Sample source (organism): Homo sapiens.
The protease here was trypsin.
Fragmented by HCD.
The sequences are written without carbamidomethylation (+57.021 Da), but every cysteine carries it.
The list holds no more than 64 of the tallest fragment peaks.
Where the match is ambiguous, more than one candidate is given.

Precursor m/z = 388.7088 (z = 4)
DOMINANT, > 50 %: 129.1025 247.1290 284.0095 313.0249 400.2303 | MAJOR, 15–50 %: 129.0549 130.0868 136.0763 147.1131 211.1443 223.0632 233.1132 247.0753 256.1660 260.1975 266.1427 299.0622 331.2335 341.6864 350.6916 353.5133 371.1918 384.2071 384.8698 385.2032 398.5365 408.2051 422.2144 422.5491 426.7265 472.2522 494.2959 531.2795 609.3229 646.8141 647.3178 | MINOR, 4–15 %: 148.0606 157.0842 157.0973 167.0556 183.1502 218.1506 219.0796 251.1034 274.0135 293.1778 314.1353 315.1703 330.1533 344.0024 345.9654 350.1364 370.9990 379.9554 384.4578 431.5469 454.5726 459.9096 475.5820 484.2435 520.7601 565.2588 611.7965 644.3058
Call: RKDGKDDKDYALK
Confidence: near certain
Also possible: -
Mods: none
Error: +0.5 ppm
Cleavages seen: 9 of 12
Organism: Homo sapiens
Stretches of unproven order: R1-D3, G4-K5
Identified fragments:
y1-18: 129.1025
b3: 400.2303
y1: 147.1131
y10^3+i: 385.2032
y10^3: 384.8698
y4: 494.2959
b11^2+i: 647.3178
b6^2: 350.6916
y7^2: 426.7265
y5: 609.3229
b11^2: 646.8141
y2: 260.1975
y3: 331.2335
b7^2: 408.2051
y1-17: 130.0868
b6-18^2: 341.6864
imm Y: 136.0763
b9^3: 353.5133
parent-18^4: 384.2071
b8^2: 472.2522
parent-18^4+i: 384.4578
y8^2: 484.2435
b8^3: 315.1703
int DYA: 350.1364
b5^2: 293.1778
b11^3: 431.5469
b9-18^2: 520.7601